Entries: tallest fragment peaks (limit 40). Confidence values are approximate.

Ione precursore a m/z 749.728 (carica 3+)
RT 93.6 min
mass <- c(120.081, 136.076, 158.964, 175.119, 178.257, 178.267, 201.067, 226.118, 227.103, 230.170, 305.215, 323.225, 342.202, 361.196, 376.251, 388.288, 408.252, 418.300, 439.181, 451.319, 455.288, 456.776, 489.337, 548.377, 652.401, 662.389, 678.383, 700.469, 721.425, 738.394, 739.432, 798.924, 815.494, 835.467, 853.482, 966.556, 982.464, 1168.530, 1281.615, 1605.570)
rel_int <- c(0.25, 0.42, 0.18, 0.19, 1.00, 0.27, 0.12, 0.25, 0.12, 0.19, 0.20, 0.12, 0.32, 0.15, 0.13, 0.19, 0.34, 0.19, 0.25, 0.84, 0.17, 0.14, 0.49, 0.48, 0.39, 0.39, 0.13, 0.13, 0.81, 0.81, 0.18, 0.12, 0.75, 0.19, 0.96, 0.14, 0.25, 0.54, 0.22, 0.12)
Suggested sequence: [TMTpro]-ALYSNILGEEN[Deamidated]TYLWR
Probability correct: 98%
Elemental formula: C97[13C]7H156N22[15N]2O31
Explained intensity: 46%
Backbone bonds with an ion: 11 of 15
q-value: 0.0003
Residues whose order the peaks leave open: G8-E9, E10-N11, T12-L14
Annotation: 136.08 [imm(Y)], 175.12 [y(1)], 305.22 [intact tag], 361.20 [y(2)], 376.25 [b(1)], 489.34 [b(2)], 652.40 [b(3)], 721.43 [b(4)-H2O], 738.39 [y(5)], 739.43 [b(4)], 835.47 [b(5)-H2O], 853.48 [b(5)], 966.56 [b(6)], 982.46 [y(7)], 1168.53 [y(9)], 1281.62 [y(10)]

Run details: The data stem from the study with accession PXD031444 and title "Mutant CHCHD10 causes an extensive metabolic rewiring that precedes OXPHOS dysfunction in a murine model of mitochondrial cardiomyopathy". Organism: Mus musculus. Experimental condition: material: heart. Protein digestion was performed with trypsin. Spectra were recorded on Orbitrap Fusion Lumos using HCD fragmentation.